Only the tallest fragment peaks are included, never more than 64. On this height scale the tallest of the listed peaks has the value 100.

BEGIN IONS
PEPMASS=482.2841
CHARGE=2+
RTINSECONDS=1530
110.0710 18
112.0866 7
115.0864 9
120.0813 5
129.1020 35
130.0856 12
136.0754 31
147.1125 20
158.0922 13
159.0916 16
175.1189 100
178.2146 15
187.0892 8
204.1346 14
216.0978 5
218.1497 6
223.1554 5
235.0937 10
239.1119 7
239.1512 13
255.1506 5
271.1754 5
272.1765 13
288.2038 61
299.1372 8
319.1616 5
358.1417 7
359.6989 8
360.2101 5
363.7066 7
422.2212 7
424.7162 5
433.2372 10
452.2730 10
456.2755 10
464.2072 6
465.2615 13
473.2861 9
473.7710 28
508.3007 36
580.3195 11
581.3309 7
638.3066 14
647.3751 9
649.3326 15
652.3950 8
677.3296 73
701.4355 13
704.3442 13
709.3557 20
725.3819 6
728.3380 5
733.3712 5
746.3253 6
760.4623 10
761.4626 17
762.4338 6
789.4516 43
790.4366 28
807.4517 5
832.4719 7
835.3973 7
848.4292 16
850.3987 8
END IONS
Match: WLRPVHR (70%); none of these (30%)
Fragment annotation: 110.0710 [immonium H], 112.0866 [immonium R-NH3], 158.0922 [y1-NH3], 159.0916 [immonium W], 175.1189 [y1], 272.1765 [a2], 456.2755 [b3], 473.2861 [precursor-H2O^2+], 473.7710 [precursor-NH3^2+], 508.3007 [y4], 647.3751 [y5-NH3], 652.3950 [b5], 760.4623 [y6-NH3], 761.4626 [a6], 789.4516 [b6]

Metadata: The sample was obtained from Homo sapiens. RPE pellets freeze/thawed, differential centrifugation to organelle-enriched fraction; surfactant cocktail extraction, precipitation, on-pellet tryptic digestion; nano-LC (65 cm C18, 180 min) Orbitrap Fusion Lumos DDA, HCD, 240k MS1 (IonStar label-free). Sample details: material: retinal pigment epithelium, organelle-enriched fraction; clinical group: no AMD (Minnesota Grading System stage 1). Protease used: trypsin. The instrument in this experiment was Orbitrap Fusion Lumos.